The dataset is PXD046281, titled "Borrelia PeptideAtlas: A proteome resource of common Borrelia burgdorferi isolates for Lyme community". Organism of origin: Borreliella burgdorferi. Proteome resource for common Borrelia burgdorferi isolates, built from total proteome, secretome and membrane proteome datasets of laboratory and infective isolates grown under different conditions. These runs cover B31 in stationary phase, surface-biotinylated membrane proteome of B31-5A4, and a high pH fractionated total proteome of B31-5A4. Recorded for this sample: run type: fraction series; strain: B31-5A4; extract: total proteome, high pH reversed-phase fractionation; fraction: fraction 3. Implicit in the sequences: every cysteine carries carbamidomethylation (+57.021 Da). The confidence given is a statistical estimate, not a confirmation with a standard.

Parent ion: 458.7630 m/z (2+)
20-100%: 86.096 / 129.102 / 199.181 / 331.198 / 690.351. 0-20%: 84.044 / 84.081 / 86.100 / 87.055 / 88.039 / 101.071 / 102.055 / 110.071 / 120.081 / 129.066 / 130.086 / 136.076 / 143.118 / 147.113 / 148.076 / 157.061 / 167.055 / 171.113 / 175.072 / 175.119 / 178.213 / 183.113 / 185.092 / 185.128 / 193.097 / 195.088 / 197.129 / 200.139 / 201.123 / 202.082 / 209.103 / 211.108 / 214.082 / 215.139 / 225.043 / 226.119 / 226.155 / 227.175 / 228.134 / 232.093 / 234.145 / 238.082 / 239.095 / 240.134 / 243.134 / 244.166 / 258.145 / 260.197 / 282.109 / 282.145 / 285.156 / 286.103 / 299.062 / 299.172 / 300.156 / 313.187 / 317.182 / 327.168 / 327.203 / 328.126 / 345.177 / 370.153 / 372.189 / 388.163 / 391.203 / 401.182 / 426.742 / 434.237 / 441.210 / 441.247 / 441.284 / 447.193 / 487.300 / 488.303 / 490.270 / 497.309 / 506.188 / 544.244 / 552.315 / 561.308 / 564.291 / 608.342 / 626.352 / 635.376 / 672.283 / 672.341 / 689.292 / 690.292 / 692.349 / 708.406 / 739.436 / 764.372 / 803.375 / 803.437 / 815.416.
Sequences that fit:
1. ILEAVM(+15.99)PK (secure, 99%)
Modified residues: oxidation on M6
Formula: C41H73N9O12S
Precursor error: +1.6 ppm
Share of listed intensity explained: 44%
Neutral mass: 915.511 Da
Order taken from the database: none
Fragment ions: {"y1": 147.113, "y2": 244.166, "y3": 391.203, "y4": 490.270, "y5": 561.308, "y6": 690.351, "y7": 803.437, "b2": 227.175, "y1-H2O": 129.102, "y1-NH3": 130.086, "y2-H2O": 226.155, "y3-CH4SO": 327.203, "y5-CH4SO": 497.309, "y6-CH4SO": 626.352, "y6-H2O": 672.341, "y7-CH4SO": 739.436, "a2": 199.181, "int. EAV-H2O": 282.145, "int. EAV": 300.156, "int. EAVM(+15.99)": 447.193, "E-H2O immonium": 84.044, "K-NH3 immonium": 84.081, "L/I immonium": 86.096, "E immonium": 102.055}